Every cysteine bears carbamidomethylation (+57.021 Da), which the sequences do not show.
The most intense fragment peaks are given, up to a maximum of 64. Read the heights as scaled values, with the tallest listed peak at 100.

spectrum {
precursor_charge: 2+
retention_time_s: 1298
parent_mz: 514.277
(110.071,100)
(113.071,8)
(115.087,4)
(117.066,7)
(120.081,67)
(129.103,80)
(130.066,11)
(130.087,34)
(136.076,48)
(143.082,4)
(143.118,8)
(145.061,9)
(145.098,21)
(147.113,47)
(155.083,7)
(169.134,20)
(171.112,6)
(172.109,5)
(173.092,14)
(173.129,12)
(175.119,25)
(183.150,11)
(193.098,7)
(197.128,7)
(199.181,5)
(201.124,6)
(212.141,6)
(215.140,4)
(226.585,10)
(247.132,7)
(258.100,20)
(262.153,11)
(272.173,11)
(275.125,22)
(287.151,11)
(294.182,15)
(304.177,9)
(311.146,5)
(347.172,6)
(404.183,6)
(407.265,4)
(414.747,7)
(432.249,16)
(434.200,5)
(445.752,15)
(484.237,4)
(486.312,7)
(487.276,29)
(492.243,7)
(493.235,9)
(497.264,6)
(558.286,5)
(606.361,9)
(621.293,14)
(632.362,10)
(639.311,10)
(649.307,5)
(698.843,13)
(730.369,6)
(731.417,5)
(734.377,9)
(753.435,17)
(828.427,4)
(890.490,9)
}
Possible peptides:
#1 HHFAQLFK - 0.99
Modifications: none; Molecular formula: C50H70N14O10; Explained intensity: 50%; Order taken from the database: none
Peak annotations: {"110.071": "imm. H", "120.081": "imm. F", "129.103": "y1-H2O", "130.087": "y1-NH3", "147.113": "y1", "247.132": "a2", "275.125": "b2", "294.182": "y2", "311.146": "b5++", "347.172": "internal FAQ", "404.183": "b3-H2O", "407.265": "y3", "445.752": "y7++", "493.235": "b4", "606.361": "y5", "621.293": "b5", "734.377": "b6", "753.435": "y6", "890.490": "y7"}

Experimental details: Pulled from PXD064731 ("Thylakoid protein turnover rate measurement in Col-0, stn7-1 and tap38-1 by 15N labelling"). Sample species: Arabidopsis thaliana. The sample: strain: Col-0; genotype: wild type; treatment: 15N metabolic labelling. The proteins were cleaved with trypsin. Tandem mass spectra were obtained on Orbitrap Exploris 240 by means of HCD fragmentation.